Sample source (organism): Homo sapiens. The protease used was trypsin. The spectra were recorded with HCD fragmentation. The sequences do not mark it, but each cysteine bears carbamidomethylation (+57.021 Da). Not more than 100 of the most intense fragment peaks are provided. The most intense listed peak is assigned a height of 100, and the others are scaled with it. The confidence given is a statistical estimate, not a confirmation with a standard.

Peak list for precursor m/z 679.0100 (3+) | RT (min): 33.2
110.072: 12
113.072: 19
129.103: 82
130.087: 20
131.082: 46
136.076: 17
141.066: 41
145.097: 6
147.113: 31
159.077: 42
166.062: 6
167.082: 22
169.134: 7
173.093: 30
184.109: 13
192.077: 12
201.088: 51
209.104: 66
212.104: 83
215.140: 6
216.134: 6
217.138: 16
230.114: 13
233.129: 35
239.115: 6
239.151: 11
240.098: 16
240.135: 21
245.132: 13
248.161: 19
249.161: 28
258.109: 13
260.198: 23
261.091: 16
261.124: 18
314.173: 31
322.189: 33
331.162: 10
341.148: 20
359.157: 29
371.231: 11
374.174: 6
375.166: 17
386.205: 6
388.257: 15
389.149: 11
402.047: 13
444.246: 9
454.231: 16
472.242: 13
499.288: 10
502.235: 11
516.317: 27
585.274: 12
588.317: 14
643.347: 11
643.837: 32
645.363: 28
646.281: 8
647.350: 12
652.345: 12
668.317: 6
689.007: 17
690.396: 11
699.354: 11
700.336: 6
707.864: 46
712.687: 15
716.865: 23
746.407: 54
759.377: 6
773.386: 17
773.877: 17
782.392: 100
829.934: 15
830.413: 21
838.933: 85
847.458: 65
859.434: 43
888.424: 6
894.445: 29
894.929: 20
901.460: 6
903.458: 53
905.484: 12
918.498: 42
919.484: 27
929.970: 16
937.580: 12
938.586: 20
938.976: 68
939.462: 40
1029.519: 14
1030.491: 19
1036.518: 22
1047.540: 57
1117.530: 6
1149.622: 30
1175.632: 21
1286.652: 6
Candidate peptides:
- GTAELMQ[+0.9840]QKEATTEQQLK (medium)
- GTAELMQQ[+0.9840]KEATTEQQLK (very low)
Source protein: Betaine--homocysteine S-methyltransferase 1 (BHMT, Q93088); Species: Homo sapiens
Matched peaks for the first candidate: 782.392: y13^2+; 838.933: y14^2+; 212.104: b3-18; 129.103: y1-18; 938.976: y16^2+; 847.458: y7; 1047.540: y9; 746.407: y6; 903.458: y15^2+; 201.088: AE internal; 707.864: y12-18^2+; 131.082: a2; 918.498: y8; 159.077: b2; 141.066: b2-18; 643.837: y11-17^2+; 314.173: y5-18^2+; 147.113: y1; 173.093: TA internal; 359.157: b4; 894.445: y15-18^2+; 645.363: y5; 516.317: y4; 260.198: y2; 716.865: y12^2+; 1175.632: y10; 130.087: y1-17; 894.929: y15-17^2+; 341.148: b4-18; 773.386: y13-18^2+; 773.877: y13-17^2+; 454.231: b5-18; 261.091: MQ[+0.9840] internal; 929.970: y16-18^2+; 217.138: LM-28 internal; 388.257: y3; 829.934: y14-18^2+; 588.317: y10^2+; 1029.519: y9-18; 230.114: b3; 472.242: b5; 258.109: Q[+0.9840]Q internal; 245.132: LM internal; 585.274: b6-18; 652.345: y11^2+; 643.347: y11-18^2+; 502.235: LMQ[+0.9840]Q internal; 371.231: y3-17; 389.149: MQ[+0.9840]Q internal; 331.162: a4; 499.288: y4-17; 444.246: a5; 888.424: b16^2+; 374.174: ELM internal; 1117.530: b10; 145.097: TA-28 internal; 1286.652: y11-17; 901.460: y8-17; 386.205: Q[+0.9840]QK internal